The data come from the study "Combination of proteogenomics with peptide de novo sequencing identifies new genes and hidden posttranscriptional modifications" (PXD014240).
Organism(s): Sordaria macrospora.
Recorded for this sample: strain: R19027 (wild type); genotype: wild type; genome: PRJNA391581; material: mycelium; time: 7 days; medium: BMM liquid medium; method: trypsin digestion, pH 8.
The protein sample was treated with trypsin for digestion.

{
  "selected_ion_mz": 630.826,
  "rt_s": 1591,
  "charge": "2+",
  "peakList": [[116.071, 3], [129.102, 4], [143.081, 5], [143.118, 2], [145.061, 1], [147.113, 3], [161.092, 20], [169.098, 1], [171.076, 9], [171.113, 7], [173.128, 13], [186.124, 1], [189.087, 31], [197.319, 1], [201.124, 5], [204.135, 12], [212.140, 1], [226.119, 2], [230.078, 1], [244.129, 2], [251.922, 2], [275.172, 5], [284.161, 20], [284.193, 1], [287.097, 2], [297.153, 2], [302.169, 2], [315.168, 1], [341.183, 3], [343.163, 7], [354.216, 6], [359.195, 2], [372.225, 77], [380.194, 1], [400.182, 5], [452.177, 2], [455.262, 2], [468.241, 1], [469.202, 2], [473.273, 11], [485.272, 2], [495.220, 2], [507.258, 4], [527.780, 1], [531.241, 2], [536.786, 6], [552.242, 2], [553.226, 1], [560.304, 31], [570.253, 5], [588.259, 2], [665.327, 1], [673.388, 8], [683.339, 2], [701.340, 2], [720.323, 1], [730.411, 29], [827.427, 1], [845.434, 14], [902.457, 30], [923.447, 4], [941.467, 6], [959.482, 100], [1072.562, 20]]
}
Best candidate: TSLGGDGLSTPAGK (firm)
PTMs: none
Formula: C52H89N15O21
Calculated monoisotopic mass: 1259.6357 Da
Explained intensity: 92%
Bonds covered: 12 of 13
Protein: TBP-associated factor 4 (SMACR_07214, A0A8S8ZL52)
Location: 155-168
Precursor neutral mass: 1259.637 Da
Annotated peaks:
| m/z | ion |
|---|---|
| 959.48 | y11 |
| 372.23 | y4 |
| 189.09 | b2 |
| 560.30 | y6 |
| 902.46 | y10 |
| 730.41 | y8 |
| 284.16 | b3-H2O |
| 161.09 | a2 |
| 1072.56 | y12 |
| 845.43 | y9 |
| 173.13 | internal SL-CO |
| 204.14 | y2 |
| 473.27 | y5 |
| 171.08 | b2-H2O |
| 673.39 | y7 |
| 171.11 | internal LG |
| 343.16 | internal LGGD |
| 536.79 | y12^2 |
| 941.47 | y11-H2O |
| 354.22 | y4-H2O |
| 275.17 | y3 |
| 201.12 | internal SL |
| 570.25 | b7-H2O |
| 129.10 | y1-H2O |
| 341.18 | b4-H2O |
| 147.11 | y1 |
| 143.12 | internal LG-CO |
| 287.10 | internal GGDG |
| 359.20 | b4 |
| 701.34 | b8 |
| 226.12 | internal PAG |
| 588.26 | b7 |
| 455.26 | y5-H2O |
| 302.17 | b3 |
| 683.34 | b8-H2O |
| 531.24 | b6 |
| 186.12 | y2-H2O |
| 169.10 | internal PA |
| 230.08 | internal GGD |
| 527.78 | y12-H2O^2 |
| 827.43 | y9-H2O |
| 315.17 | internal SLGG |